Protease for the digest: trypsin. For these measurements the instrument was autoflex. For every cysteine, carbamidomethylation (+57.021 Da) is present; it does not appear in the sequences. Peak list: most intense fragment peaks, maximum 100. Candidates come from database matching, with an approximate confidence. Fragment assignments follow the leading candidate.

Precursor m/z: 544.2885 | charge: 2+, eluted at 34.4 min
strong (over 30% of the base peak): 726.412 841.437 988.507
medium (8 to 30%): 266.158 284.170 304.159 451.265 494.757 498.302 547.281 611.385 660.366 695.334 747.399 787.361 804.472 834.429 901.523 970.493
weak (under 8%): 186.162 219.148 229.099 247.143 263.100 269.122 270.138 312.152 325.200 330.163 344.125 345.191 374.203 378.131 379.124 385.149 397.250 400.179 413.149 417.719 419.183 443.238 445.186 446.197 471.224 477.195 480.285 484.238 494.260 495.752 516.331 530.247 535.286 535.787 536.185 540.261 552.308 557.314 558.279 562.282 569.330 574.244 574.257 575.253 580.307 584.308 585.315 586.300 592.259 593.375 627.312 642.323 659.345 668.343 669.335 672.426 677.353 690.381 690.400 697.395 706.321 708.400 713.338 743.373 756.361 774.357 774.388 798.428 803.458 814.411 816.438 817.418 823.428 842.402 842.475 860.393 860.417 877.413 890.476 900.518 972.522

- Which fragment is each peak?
  * 284.17 = y(2)
* 397.25 = y(3)
* 498.30 = y(4)
* 611.39 = y(5)
* 726.41 = y(6)
* 841.44 = y(7)
* 988.51 = y(8)
* 494.76 = y(8)^2
* 247.14 = b(2)
* 477.20 = b(4)
* 266.16 = y(2)-H2O
* 593.38 = y(5)-H2O
* 708.40 = y(6)-H2O
* 823.43 = y(7)-H2O
* 970.49 = y(8)-H2O
* 219.15 = a(2)
* 535.29 = prec-H2O^2
* 263.10 = internal FD
* 312.15 = internal DLT-H2O
* 330.16 = internal DLT
* 378.13 = internal FDD
* 535.79 = prec-H2O^2 iso1

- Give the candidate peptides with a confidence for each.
  VFDDLTLHK
Confidence in the match: 99%
Not ruled out: none